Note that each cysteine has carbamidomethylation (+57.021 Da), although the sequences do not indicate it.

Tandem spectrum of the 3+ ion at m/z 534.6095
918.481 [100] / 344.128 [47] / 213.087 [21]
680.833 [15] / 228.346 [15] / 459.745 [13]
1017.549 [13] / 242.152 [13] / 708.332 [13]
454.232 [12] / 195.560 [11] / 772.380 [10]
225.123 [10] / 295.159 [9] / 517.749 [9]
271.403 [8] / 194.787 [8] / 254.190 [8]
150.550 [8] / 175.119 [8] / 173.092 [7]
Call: LQPDMVPLGHHTEK
Probability: 90%
Precursor mass error: +2.2 ppm
Matched intensity: 72%
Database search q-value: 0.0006
Protein's organism: Mus musculus
Observed mass: 1600.807 Da
Residues whose order the peaks leave open: L1-Q2, P3-D4, P7-L8, G9-K14
Ion assignments: y6 at 708.332, y8 at 918.481, y8^2+ at 459.745, y9 at 1017.549, y12^2+ at 680.833, b2 at 242.152, b4 at 454.232, b2-NH3 at 225.123, internal-PD at 213.087, internal-PDM at 344.128

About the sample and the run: Species of origin: Mus musculus. Conditions of this sample: material: platelet lysate; extract: HILIC glycopeptide enrichment of tryptic peptides. The proteins were cleaved with trypsin. Run on Orbitrap Exploris 480, fragmented with HCD.